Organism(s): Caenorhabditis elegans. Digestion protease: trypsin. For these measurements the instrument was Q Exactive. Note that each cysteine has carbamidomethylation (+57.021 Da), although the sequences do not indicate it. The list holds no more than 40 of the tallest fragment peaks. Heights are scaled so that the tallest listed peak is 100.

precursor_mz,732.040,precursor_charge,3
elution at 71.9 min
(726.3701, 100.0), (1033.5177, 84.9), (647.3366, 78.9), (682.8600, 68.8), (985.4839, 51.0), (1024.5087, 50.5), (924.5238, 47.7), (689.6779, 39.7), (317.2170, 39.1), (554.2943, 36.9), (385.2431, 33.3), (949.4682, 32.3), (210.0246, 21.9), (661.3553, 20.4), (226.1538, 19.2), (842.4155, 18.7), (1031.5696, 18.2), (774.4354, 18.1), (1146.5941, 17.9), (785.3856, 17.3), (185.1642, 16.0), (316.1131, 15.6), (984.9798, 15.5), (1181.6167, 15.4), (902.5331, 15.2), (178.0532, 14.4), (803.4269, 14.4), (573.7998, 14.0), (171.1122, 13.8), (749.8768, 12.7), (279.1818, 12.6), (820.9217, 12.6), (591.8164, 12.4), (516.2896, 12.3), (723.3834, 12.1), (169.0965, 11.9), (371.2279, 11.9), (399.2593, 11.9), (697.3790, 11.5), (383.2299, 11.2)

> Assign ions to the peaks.
554.2943 y4
924.5238 y7 +TLR
1181.6167 y9 +EQ
842.4155 y14++
949.4682 y16++ +TL
984.9798 y17++ +A
1033.5177 y18++ +P
226.1538 b2 +KP
697.3790 b7
820.9217 b15++
1024.5087 b18++ +PYF
279.1818 b3-H2O
726.3701 parent-NH3+++
169.0965 int. PA
383.2299 int. PATL

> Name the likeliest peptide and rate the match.
KPATLDANSDEQTLRPYFK (high, 99%)
Looks chimeric with: VAFDEKLTQDGLK (2+), giving b2 171.1122, y3 317.2170, y7 774.4354, b7 803.4269, y9 1031.5696, y10 1146.5941